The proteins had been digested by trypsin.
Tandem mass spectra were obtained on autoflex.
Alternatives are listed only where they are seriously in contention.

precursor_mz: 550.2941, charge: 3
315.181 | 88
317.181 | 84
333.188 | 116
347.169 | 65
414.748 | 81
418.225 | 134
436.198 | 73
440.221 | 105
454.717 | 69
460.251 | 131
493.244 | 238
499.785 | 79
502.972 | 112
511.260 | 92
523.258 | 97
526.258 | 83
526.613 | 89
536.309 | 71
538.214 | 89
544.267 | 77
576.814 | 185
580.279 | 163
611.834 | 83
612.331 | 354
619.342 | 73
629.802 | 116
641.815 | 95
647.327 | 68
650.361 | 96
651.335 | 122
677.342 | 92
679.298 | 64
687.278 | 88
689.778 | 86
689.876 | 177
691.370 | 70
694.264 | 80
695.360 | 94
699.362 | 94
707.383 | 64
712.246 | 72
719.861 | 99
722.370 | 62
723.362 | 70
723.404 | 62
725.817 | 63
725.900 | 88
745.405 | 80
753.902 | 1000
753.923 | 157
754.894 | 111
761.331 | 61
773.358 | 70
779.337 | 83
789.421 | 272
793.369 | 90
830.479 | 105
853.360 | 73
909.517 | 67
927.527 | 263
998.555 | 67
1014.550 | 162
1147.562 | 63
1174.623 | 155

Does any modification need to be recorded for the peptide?
No, nothing to report.

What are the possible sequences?
AAGAGVAHSPPSTLVWK, very high, 99%

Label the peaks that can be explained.
333.188 y2, 830.479 y7, 927.527 y8, 1014.550 y9, 611.834 y11^2, 689.876 y13^2, 753.902 y15^2, 789.421 y16^2, 722.370 b9, 315.181 y5-NH3^2, 909.517 y8-H2O, 745.405 y15-NH3^2, 493.244 b12-H2O^2

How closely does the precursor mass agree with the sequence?
A theoretical m/z of 550.2984 puts the error at -7.8 ppm.

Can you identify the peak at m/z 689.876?
The signal at m/z 689.876 is annotated y13^2: the last 13 residues (GVAHSPPSTLVWK), charge 2+.

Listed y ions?
y2, y7, y8, y9, y11, y13, y15 and y16.

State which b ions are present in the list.
b9.